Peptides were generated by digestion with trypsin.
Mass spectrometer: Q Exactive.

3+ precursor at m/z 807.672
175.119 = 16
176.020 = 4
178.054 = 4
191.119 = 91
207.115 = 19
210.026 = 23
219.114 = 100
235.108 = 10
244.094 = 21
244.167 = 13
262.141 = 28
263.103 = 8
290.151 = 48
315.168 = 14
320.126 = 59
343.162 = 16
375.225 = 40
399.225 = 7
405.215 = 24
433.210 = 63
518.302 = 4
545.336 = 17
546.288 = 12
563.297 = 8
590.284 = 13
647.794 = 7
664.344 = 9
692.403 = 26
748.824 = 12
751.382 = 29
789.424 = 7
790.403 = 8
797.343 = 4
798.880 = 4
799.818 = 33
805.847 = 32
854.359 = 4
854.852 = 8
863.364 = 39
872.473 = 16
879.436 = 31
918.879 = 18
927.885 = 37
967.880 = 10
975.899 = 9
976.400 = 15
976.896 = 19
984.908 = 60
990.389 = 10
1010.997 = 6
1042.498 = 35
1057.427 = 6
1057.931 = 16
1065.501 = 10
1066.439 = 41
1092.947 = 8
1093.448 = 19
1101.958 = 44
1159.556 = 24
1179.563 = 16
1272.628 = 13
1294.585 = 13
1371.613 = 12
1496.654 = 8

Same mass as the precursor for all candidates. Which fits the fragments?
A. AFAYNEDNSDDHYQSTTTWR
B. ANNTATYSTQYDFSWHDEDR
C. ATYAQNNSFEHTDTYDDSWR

Best fit: A
The number of matched b and y ions is 20 for A, 4 for B and 2 for C.

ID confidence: firm, 99%
Identified fragments:
* 175.119 = y1
* 563.297 = y4
* 664.344 = y5
* 751.382 = y6
* 879.436 = y7
* 1042.498 = y8
* 1179.563 = y9
* 590.284 = y9^2+
* 1294.585 = y10
* 647.794 = y10^2+
* 1496.654 = y12
* 748.824 = y12^2+
* 805.847 = y13^2+
* 863.364 = y14^2+
* 927.885 = y15^2+
* 984.908 = y16^2+
* 1066.439 = y17^2+
* 1101.958 = y18^2+
* 219.114 = b2
* 290.151 = b3
* 797.343 = y13-NH3^2+
* 854.359 = y14-H2O^2+
* 854.852 = y14-NH3^2+
* 918.879 = y15-H2O^2+
* 975.899 = y16-H2O^2+
* 976.400 = y16-NH3^2+
* 1057.427 = y17-H2O^2+
* 1057.931 = y17-NH3^2+
* 1092.947 = y18-H2O^2+
* 1093.448 = y18-NH3^2+
* 191.119 = a2
* 207.115 = internal AY-CO
* 235.108 = internal AY
* 244.094 = internal NE
* 976.896 = y16-NH3^2+ M+1